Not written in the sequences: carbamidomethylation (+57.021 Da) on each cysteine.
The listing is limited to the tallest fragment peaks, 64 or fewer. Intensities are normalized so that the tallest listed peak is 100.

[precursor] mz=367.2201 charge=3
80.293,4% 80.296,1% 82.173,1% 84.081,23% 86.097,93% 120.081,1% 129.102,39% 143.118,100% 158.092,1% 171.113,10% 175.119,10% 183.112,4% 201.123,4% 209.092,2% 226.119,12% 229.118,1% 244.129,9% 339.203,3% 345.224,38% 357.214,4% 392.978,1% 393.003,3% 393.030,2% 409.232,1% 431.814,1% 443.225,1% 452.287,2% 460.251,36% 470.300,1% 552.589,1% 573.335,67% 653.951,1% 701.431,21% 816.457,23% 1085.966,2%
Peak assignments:
y1	175.119
y3	345.224
y4	460.251
y5	573.335
y6	701.431
y7	816.457
b2	171.113
y1-NH3	158.092
y4-NH3	443.225
a2	143.118
internal LD-CO	201.123
internal LD	229.118
internal DK	244.129
internal LDK	357.214
internal ILDK	470.300
imm K-NH3	84.081
imm L/I	86.097
Call: GILDKLDGIR 99%
Chemical formula: C48H86N14O15; Monoisotopic mass: 1098.6397 Da; Mass error: -1.1 ppm; Bond coverage: 7 of 9; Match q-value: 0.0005; Precursor neutral mass: 1098.638 Da

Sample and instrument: The sample analysed here came from Schistosoma mansoni. Experimental condition: material: esophageal fragment; time: adult, 45 days after mouse infection. enzyme=trypsin.